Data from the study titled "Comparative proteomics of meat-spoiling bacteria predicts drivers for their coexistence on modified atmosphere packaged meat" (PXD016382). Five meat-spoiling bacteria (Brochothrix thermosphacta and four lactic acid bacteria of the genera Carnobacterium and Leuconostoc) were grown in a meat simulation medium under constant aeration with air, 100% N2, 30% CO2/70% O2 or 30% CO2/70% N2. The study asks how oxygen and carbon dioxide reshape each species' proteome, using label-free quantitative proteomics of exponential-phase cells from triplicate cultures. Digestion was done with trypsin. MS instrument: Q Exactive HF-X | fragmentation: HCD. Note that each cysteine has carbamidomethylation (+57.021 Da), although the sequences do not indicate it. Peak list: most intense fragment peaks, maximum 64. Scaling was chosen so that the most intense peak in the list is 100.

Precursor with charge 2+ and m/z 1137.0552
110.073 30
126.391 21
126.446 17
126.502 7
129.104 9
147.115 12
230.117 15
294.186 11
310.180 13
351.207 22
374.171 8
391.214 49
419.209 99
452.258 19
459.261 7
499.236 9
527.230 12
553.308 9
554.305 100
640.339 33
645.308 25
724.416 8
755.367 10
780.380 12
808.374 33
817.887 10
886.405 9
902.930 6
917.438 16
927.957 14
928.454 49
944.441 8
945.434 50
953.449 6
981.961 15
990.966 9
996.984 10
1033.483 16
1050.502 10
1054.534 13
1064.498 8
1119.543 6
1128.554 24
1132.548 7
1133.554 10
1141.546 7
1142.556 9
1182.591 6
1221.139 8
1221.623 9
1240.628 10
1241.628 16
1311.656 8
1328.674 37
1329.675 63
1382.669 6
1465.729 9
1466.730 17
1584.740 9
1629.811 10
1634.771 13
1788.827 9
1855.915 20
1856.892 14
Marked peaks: 147.115: y_1 +K, 294.186: y_2 +F, 351.207: y_3 +G, 452.258: y_4 +T, 553.308: y_5 +T, 640.339: y_6 +S, 755.367: y_7 +D, 886.405: y_8 +M, 1033.483: y_9 +F, 1132.548: y_10 +V, 1328.674: y_12 +PV, 1465.729: y_13 +H, 927.957: y_16++ +PEY, 419.209: b_4, 645.308: b_6 +PE, 808.374: b_7 +Y, 945.434: b_8 +H, 1240.628: b_11 +PVV, 129.104: y_1-H2O, 1311.656: y_12-NH3, 499.236: b_5-NH3, 953.449: b_17-NH3++, 391.214: a_4, 780.380: a_7, 917.438: a_8, 527.230: int(HPEY), 110.073: Imm-H
Interpretation: (pyro)-QGIHPEYHPVVFMDSTTGFK, probability 99%
Modifications: cyclisation to pyroglutamate on the N-terminus
Intensity explained: 49%
Bond coverage: 14 of 19
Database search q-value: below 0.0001
Protein match: Large ribosomal subunit protein bL31B (rpmE2, A0A2R7ZVL2)
Residues: 3-22
Organism: Carnobacterium divergens
Observed mass: 2272.096 Da